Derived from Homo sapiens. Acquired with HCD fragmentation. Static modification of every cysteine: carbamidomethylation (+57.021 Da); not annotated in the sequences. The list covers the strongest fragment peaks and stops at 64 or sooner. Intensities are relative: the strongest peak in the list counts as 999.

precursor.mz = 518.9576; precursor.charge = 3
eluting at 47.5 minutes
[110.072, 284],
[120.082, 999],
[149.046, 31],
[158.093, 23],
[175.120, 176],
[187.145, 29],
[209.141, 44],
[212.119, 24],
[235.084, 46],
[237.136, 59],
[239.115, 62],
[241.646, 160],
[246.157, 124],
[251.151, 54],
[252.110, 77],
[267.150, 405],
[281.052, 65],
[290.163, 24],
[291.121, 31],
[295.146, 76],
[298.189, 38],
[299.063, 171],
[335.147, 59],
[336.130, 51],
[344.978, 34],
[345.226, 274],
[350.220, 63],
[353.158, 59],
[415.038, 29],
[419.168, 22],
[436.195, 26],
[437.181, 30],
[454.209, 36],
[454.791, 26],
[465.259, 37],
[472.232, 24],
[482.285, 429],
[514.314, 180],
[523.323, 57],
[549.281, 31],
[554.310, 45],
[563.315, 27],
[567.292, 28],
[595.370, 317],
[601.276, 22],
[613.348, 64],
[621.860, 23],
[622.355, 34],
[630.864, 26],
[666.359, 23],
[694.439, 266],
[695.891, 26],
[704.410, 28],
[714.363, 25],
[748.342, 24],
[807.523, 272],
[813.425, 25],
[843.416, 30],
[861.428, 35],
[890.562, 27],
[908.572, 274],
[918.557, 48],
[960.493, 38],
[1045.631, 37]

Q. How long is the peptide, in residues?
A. 13 residues.

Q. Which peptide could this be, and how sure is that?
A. FFTNHTLVLHVAR (confidence 0.99)

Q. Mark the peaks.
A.
m/z 175.120: y(1)
m/z 246.157: y(2)
m/z 345.226: y(3)
m/z 482.285: y(4)
m/z 241.646: y(4)^2
m/z 595.370: y(5)
m/z 298.189: y(5)^2
m/z 694.439: y(6)
m/z 807.523: y(7)
m/z 908.572: y(8)
m/z 454.791: y(8)^2
m/z 1045.631: y(9)
m/z 523.323: y(9)^2
m/z 630.864: y(11)^2
m/z 295.146: b(2)
m/z 748.342: b(6)
m/z 861.428: b(7)
m/z 960.493: b(8)
m/z 158.093: y(1)-NH3
m/z 465.259: y(4)-NH3
m/z 890.562: y(8)-H2O
m/z 514.314: y(9)-H2O^2
m/z 621.860: y(11)-H2O^2
m/z 622.355: y(11)-NH3^2
m/z 695.891: y(12)-NH3^2
m/z 843.416: b(7)-H2O
m/z 267.150: a(2)
m/z 209.141: HV-CO internal
m/z 237.136: HV internal
m/z 239.115: HT internal
m/z 251.151: LH internal
m/z 252.110: NH internal
m/z 335.147: TNH-H2O internal
m/z 350.220: VLH internal
m/z 353.158: TNH internal
m/z 454.209: TNHT internal
m/z 110.072: Imm-H
m/z 120.082: Imm-F

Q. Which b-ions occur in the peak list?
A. b2, b6, b7 and b8.

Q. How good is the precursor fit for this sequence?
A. m/z calculated: 518.9562. Resulting error: +2.8 ppm.

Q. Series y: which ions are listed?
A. y1, y2, y3, y4, y5, y6, y7, y8, y9 and y11.

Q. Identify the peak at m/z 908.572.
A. m/z 908.572 is labelled y(8), which refers to the last 8 residues (TLVLHVAR), charge 1+.